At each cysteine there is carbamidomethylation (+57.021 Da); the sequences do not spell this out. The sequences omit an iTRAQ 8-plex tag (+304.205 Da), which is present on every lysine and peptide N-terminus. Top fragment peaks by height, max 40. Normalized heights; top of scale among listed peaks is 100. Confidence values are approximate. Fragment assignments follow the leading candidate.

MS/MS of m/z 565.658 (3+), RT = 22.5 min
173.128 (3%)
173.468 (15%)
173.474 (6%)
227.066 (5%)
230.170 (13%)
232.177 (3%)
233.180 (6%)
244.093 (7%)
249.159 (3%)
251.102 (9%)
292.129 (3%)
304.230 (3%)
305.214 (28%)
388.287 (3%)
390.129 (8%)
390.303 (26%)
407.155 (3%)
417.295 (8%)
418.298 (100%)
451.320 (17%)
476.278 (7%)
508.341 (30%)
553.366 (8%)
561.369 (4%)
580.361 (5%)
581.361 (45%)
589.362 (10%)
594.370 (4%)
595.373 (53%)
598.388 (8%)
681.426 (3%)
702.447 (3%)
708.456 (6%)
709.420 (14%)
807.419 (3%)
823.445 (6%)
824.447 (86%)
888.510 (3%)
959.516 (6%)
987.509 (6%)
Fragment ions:
int(QD): 244.09
int(YQ): 292.13
cleaved tag: 305.21
a1: 390.30
int(YQD): 407.16
b1: 418.30
y1: 451.32
y2: 508.34
a2: 553.37
b2: 581.36
y3: 595.37
a3: 681.43
y4: 708.46
b3: 709.42
b4-NH3: 807.42
b4: 824.45
a5: 959.52
b5: 987.51
Best hit: LYQDYLSGK
Confidence: confident, 99%
Modifications: only the fixed ones
Chemical formula: C64[13C]14H123N17[15N]2O22
Share of listed intensity explained: 77%
Cleavages seen: 8 of 8
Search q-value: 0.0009
Precursor neutral mass: 1693.952 Da

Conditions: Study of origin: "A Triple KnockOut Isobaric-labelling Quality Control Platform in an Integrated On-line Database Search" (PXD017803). Derived from Saccharomyces cerevisiae. For digestion, trypsin was used. Fragmentation = HCD.